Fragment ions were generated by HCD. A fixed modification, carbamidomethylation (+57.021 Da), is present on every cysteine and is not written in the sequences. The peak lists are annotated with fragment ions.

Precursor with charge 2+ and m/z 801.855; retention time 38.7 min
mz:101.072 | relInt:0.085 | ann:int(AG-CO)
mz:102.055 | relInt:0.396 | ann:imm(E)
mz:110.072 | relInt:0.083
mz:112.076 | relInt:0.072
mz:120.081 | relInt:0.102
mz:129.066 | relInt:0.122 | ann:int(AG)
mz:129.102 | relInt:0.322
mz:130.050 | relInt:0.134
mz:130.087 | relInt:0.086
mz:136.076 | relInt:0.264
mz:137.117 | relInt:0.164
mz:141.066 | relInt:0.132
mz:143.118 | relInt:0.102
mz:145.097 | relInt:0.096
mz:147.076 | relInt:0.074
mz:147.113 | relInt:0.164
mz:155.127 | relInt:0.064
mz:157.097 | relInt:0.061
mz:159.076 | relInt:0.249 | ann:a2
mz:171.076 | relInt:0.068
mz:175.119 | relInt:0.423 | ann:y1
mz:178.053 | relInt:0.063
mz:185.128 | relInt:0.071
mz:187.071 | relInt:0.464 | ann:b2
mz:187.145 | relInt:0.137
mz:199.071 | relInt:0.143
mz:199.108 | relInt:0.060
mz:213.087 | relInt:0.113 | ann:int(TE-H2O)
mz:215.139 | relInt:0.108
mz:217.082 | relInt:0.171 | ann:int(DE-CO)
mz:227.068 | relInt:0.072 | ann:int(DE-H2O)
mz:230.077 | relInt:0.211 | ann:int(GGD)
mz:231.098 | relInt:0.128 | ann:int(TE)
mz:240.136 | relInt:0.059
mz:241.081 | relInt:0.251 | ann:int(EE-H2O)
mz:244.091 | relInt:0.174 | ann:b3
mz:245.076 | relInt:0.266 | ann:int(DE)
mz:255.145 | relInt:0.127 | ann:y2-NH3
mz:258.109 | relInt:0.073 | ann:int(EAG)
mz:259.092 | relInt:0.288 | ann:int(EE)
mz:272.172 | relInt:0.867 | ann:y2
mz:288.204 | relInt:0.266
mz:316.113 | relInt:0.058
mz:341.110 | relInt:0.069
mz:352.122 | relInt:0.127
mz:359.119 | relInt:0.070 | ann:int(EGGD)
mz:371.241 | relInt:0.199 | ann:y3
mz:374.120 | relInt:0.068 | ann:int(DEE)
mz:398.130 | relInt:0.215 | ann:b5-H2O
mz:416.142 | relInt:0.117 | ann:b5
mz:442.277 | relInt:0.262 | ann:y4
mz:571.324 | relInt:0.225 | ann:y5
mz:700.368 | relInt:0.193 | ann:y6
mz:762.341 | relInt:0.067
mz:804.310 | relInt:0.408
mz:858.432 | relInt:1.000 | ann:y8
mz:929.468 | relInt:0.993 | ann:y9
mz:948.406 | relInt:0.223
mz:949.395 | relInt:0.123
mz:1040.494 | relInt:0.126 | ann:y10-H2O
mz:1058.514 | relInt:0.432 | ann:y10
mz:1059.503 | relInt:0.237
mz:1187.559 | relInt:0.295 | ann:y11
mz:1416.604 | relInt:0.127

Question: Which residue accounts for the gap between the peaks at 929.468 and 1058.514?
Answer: The peaks are 129.046 apart, matching glutamate (E) with residue mass 129.043.

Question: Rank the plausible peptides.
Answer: {"GEGGDEEAGTEEAVPR": "98%"}

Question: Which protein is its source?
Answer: Cdc42 effector protein 4 (CDC42EP4, Q9H3Q1), residues 150 to 165.

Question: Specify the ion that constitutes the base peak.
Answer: You are looking at y8 at m/z 858.432, which corresponds to the last 8 residues (GTEEAVPR), charge 1+.